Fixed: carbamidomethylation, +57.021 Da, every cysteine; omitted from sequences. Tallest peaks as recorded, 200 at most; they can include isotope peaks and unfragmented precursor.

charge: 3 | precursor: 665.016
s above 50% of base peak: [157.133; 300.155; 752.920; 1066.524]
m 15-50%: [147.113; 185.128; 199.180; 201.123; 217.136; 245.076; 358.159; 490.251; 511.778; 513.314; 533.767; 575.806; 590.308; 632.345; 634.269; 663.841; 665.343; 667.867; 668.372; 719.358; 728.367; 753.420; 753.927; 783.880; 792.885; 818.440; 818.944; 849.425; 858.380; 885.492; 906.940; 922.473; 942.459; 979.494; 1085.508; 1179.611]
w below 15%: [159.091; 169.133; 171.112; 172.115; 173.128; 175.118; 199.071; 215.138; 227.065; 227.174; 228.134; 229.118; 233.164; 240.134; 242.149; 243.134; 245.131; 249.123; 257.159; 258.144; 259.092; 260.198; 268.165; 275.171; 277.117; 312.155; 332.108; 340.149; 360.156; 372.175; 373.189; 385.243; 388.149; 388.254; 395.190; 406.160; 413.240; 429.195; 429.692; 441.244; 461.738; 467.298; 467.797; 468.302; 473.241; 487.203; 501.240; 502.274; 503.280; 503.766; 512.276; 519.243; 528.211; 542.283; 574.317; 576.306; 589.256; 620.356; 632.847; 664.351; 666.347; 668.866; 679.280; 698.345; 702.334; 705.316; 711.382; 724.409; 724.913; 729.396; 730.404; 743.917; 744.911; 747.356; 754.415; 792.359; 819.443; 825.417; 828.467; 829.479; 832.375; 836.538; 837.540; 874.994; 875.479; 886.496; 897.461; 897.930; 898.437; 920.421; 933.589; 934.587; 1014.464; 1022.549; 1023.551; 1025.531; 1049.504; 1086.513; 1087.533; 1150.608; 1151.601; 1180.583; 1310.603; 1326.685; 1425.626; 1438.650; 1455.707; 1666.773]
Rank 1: EDLMGLAIGAHGVNIQQAR
Confidence in the match: 0.99
Modifications: none; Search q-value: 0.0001; Organism: Nezara viridula; Order taken from the database: E1-D2, G9-A10, N14-I15, Q16-A18
Matched peaks: y1 (175.118) | b2-H2O (227.065) | internal GLA (242.149) | b2 (245.076) | b3-H2O (340.149) | b3 (358.159) | internal DLM (360.156) | internal MGLA (373.189) | internal IQQA (441.244) | y4 (502.274) | y9^2 (511.778) | y9^2 M+1 (512.276) | b5-H2O (528.211) | y11^2 (575.806) | y11^2 M+1 (576.306) | y12^2 (632.345) | y12^2 M+1 (632.847) | y13^2 (667.867) | y13^2 M+1 (668.372) | y14^2 (724.409) | y14^2 M+1 (724.913) | y6 (729.396) | y15^2 (752.920) | y15^2 M+1 (753.420) | y15^2 M+2 (753.927) | y16^2 (818.440) | y16^2 M+1 (818.944) | y16^2 M+2 (819.443) | b8-H2O (825.417) | y7 (828.467) | y8 (885.492) | y8 M+1 (886.496) | y9 (1022.549) | y9 M+1 (1023.551) | y11 (1150.608) | y11 M+1 (1151.601)

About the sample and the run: The sample material stems from Nezara viridula. Experimental condition: material: salivary glands; sex and stage: mature female; extract: soluble protein extract, trypsin digest. Digestion was done with trypsin. Analysis was carried out on Q Exactive Plus.